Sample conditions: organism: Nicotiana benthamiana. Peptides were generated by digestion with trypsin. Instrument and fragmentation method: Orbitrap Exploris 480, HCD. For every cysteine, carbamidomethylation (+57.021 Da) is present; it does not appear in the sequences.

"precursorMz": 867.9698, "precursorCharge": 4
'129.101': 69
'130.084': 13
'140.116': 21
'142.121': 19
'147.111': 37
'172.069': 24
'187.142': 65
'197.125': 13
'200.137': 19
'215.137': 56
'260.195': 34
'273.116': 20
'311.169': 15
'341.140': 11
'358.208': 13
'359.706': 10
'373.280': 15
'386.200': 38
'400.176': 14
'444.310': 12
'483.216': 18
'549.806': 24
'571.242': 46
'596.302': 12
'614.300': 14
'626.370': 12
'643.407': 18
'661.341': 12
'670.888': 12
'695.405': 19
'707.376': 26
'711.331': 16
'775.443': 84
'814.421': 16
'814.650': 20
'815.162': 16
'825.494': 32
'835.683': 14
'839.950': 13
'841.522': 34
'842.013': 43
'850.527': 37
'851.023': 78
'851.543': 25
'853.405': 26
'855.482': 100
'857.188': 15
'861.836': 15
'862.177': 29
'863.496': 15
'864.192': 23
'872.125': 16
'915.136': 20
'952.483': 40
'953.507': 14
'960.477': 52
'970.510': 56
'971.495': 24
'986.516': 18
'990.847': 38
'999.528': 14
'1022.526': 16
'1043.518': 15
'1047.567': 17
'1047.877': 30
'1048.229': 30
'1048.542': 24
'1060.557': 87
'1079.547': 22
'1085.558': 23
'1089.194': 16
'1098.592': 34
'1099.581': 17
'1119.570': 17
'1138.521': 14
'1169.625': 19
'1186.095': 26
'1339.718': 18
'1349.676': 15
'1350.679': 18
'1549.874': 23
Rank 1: ITNGLDLEDKLHPGGPFDPLGLAKDPDQAAILK (90%)
Explained intensity: 60%
Cleavages seen: 15 of 32
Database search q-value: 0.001
Residues the ladder does not order: I1-T2, N3-G4, L7-H12, P13-D18, P19-L22, P26-D27, Q28-A29
Peak assignments: 147.111 y(1), 260.195 y(2), 373.280 y(3), 187.142 y(3)++, 444.310 y(4), 643.407 y(6), 855.482 y(8), 970.510 y(9), 1098.592 y(10), 549.806 y(10)++, 1169.625 y(11), 1549.874 y(15), 775.443 y(15)++, 1060.557 y(21)++, 707.376 y(21)+++, 990.847 y(28)+++, 1085.558 y(31)+++, 814.421 y(31)++++, 215.137 b(2), 386.200 b(4), 614.300 b(6), 1349.676 b(12), 960.477 b(18)++, 1186.095 b(23)++, 872.125 b(25)+++, 129.101 y(1)-H2O, 130.084 y(1)-NH3, 626.370 y(6)-NH3, 952.483 y(9)-H2O, 197.125 b(2)-H2O, 311.169 b(3)-H2O, 596.302 b(6)-H2O, 358.208 a(4), 172.069 int. NG, 200.137 int. AK, 273.116 int. TNG, 341.140 int. PDQ, 400.176 int. NGLD, 483.216 int. PDQAA, 571.242 int. PGGPFD, 1350.679 b(12) M+1